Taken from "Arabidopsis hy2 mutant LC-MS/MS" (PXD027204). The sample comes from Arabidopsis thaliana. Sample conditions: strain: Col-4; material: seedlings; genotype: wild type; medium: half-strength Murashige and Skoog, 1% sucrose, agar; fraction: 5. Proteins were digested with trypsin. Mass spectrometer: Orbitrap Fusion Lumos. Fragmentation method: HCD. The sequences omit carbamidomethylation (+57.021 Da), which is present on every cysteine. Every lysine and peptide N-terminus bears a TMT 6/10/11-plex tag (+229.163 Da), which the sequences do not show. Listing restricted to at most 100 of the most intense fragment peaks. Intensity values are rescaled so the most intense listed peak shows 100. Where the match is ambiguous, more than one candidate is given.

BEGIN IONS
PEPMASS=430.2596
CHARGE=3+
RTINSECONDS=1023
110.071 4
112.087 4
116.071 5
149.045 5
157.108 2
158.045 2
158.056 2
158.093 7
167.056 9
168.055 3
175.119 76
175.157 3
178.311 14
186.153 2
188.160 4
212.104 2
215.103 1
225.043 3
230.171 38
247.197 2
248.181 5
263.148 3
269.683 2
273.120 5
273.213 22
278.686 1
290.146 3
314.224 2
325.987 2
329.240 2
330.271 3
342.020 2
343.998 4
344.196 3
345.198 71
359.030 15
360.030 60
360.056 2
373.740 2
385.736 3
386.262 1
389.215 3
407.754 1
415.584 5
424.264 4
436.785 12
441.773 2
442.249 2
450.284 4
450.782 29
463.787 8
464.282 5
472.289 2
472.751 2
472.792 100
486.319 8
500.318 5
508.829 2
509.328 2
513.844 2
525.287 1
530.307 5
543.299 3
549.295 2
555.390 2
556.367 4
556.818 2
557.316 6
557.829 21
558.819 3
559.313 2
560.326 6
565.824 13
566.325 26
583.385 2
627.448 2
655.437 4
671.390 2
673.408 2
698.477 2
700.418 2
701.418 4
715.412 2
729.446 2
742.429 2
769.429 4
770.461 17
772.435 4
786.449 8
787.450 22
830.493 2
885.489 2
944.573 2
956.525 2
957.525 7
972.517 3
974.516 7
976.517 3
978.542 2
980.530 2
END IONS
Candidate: DPTKVDR 99%
PTMs: only the fixed ones
Precursor error: +1.3 ppm
Explained intensity: 53%
Bond coverage: 6 of 6
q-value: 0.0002
Stretches of unproven order: none
Annotated peaks: {"imm(R-NH3)": 112.09, "y1-H2O": 157.11, "y1-NH3": 158.09, "y1": 175.12, "int VD": 215.10, "cleaved tag": 230.17, "y2-NH3": 273.12, "y2": 290.15, "b1": 345.20, "y4++": 373.74, "y3": 389.22, "y5++": 424.26, "b4-H2O++": 441.77, "b2": 442.25, "b4++": 450.78, "y6-H2O++": 463.79, "y6-NH3++": 464.28, "y6++": 472.79, "b5++": 500.32, "b3-H2O": 525.29, "b3": 543.30, "int PTK": 556.37, "b6++": 557.83, "int PTKV": 655.44, "int TKVD": 673.41, "y4-NH3": 729.45, "int PTKVD": 770.46, "y5-NH3": 830.49, "y6": 944.57}